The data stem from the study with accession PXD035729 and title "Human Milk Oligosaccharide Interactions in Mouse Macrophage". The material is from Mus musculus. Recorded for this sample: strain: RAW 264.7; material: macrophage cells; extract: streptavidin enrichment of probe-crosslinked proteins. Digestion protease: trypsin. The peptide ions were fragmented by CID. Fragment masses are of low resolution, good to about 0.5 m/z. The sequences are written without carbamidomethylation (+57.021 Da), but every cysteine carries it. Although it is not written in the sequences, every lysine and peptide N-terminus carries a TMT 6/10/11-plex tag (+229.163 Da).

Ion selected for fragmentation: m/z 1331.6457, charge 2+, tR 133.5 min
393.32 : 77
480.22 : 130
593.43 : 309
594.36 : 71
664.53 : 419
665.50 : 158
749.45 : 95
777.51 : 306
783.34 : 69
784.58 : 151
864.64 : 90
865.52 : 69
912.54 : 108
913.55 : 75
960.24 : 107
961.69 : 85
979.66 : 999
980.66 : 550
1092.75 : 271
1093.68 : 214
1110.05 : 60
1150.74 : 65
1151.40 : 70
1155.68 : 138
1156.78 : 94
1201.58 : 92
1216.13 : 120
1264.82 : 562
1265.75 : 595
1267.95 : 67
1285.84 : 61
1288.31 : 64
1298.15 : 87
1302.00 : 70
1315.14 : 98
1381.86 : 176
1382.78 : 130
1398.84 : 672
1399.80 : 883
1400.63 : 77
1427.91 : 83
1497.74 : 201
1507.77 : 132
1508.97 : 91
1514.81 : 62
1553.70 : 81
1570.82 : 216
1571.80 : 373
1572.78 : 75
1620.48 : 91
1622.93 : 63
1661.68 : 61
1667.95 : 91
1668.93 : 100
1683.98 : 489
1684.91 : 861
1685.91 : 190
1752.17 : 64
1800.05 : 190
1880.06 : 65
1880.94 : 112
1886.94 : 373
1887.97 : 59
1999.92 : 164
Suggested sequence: YSIALSDIGDNENEEYLNFAR (prob. 0.99)
Mods: only the fixed ones
Theoretical neutral mass: 2661.2761 Da
Precursor error: +0.3 ppm
Share of listed intensity explained: 49%
Protein: NADPH oxidase 2 (Cybb, Q61093)
Protein positions: 137-157
Species: Mus musculus
Neutral mass: 2661.277 Da
Peak annotations: {"783.34": "y(6)", "912.54": "y(7) +E", "1155.68": "y(9) +NE", "1398.84": "y(11) +NE", "1570.82": "y(13) +GD", "1683.98": "y(14) +I", "480.22": "b(2) +YS", "593.43": "b(3) +I", "664.53": "b(4) +A", "777.51": "b(5) +L", "864.64": "b(6) +S", "979.66": "b(7) +D", "1092.75": "b(8) +I", "1264.82": "b(10) +GD", "1507.77": "b(12) +NE", "1880.06": "b(15) +NEE", "1553.70": "y(13)-NH3", "961.69": "b(7)-H2O", "594.36": "b(3) M+1", "665.50": "b(4) M+1", "913.55": "y(7) M+1", "980.66": "b(7) M+1", "1093.68": "b(8) M+1", "1156.78": "y(9) M+1"}